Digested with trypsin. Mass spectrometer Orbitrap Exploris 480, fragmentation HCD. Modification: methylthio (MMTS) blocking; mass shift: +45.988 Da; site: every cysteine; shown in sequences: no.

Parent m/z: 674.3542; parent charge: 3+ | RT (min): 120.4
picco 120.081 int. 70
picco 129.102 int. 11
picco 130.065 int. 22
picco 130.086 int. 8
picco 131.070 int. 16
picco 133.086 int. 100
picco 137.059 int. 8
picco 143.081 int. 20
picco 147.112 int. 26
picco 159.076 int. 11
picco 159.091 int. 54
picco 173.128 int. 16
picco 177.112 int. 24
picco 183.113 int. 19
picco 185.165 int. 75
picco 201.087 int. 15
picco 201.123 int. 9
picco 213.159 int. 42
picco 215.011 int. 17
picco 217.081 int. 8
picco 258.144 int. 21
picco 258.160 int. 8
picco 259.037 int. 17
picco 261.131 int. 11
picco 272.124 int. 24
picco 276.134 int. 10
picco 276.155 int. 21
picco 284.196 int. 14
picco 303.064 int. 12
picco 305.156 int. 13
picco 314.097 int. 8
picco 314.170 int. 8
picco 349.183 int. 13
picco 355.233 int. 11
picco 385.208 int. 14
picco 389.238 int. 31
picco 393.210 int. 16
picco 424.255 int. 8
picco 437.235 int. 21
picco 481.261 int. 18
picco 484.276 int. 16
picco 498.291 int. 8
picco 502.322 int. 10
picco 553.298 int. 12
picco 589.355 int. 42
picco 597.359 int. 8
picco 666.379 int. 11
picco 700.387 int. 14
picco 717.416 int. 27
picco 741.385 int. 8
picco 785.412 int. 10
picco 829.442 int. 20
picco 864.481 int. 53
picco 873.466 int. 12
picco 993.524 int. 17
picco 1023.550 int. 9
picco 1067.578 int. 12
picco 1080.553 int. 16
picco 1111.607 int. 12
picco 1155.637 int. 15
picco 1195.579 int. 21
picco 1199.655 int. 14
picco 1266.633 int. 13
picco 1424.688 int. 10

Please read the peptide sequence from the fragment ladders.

The neutral mass calculated from the precursor m/z 674.3542 and charge 3+ is 2020.041 Da.

y ladder from the C-terminus, baseline water + proton = 19.018:
y1 147.112: +128.094 = K
y2 276.155: +129.043 = E
y3 389.238: +113.083 = L/I
y4 502.322: +113.084 = L/I
y5 589.355: +87.033 = S
y6 717.416: +128.061 = Q
y7 864.481: +147.065 = F
y8 993.524: +129.043 = E
y9 1080.553: +87.029 = S
y10 1195.579: +115.026 = D
y ion 1424.688: +229.109 = possibly Q + T (order not shown)
Taking the last y ion from MH+ leaves 596.36 = an open gap

b ions: N-terminus first, starting mass one proton (1.007):
b2 213.159: +212.152 = possibly L/I + V (order not shown)
b3 284.196: +71.037 = A
b4 355.233: +71.037 = A
b5 484.276: +129.043 = E
b6 597.359: +113.083 = L/I

Combined: <212.152>AAEL<229.109>DSEFQSLLEK. These steps give only the mass of each gap. Each L may be isoleucine.

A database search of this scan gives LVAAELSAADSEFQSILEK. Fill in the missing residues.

Gap 212.152 -> LV (212.152)
Gap 229.109 -> SAA (229.106)
Peptide mass: 2020.036 Da (calculated).

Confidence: 0.99
Ion assignments:
ion	m/z
immonium F	120.081
y1-H2O	129.102
y1-NH3	130.086
int. AA	143.081
y1	147.112
int. SA	159.076
int. LS-CO	173.128
int. LS-H2O	183.113
a2	185.165
int. AE	201.087
int. LS	201.123
b2	213.159
int. SE	217.081
y2-H2O	258.144
int. AAE	272.124
int. FQ	276.134
y2	276.155
b3	284.196
int. AEL	314.170
b4	355.233
int. AAEL	385.208
y3	389.238
b5	484.276
y4	502.322
y5	589.355
b6	597.359
b7-H2O	666.379
y6-NH3	700.387
y6	717.416
y7	864.481
y8	993.524
y9	1080.553
y10	1195.579
y13	1424.688